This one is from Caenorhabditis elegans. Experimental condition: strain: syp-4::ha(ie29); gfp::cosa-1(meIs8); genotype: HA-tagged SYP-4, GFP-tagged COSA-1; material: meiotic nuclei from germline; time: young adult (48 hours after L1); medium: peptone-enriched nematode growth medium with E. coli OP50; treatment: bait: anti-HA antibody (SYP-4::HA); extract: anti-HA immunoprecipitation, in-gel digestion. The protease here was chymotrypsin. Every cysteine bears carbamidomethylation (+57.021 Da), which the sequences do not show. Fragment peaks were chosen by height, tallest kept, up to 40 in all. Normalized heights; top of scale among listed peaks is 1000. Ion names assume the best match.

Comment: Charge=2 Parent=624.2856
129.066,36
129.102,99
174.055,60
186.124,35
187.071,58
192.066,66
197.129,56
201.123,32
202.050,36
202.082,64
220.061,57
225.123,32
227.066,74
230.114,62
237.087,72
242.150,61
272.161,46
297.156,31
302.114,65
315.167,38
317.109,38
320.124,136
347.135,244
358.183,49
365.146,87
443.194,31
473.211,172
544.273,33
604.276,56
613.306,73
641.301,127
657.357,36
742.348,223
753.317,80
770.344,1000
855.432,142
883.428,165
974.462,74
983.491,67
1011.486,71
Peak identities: 237.09 [y1] | 365.15 [y2] | 202.08 [b2] | 358.18 [b3] | 473.21 [b4] | 641.30 [b6] | 770.34 [b7] | 883.43 [b8] | 1011.49 [b9] | 347.14 [y2-18] | 753.32 [b7-17] | 613.31 [a6] | 742.35 [a7] | 855.43 [a8] | 983.49 [a9] | 242.15 [internal-IQ]
Possible identities:
- NSRDPAEIQW[Dioxidation], probability 90%
Elemental formula: C52H78N16O20; Precursor error: -0.9 ppm; Cleavages seen: 7 of 9; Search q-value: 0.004; Neutral mass: 1246.557 Da; Order taken from the database: N1-S2, P5-A6